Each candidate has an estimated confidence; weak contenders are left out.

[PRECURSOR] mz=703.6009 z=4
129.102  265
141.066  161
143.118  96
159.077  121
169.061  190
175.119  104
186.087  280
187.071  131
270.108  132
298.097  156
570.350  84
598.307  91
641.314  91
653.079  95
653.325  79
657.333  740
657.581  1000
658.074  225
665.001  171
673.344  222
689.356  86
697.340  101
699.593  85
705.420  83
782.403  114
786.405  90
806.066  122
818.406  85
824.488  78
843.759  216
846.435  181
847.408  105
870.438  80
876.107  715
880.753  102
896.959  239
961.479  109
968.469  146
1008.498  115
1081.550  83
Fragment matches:
ion	m/z
y8	968.469
y9	1081.550
y17²⁺	1008.498
y21³⁺	786.405
y23³⁺	843.759
y24³⁺	876.107
y24⁴⁺	657.333
b2	186.087
y1-H2O	129.102
y6-H2O	673.344
b2-NH3	169.061
int PGD	270.108
y24⁴⁺+i	657.581
Likeliest peptide: ANPGDAAAKADYEAKEKIYNELSSQK
Estimated probability: 60%

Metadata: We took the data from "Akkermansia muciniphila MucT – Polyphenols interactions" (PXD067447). The sample comes from Akkermansia muciniphila ATCC BAA-835. Sample details: strain: MucT (ATCC BAA-835); material: cells; medium: basal medium; treatment: vehicle control; time: 12 h. Proteolytic enzyme: trypsin. Acquisition details: instrument Orbitrap Exploris 480, fragmentation HCD.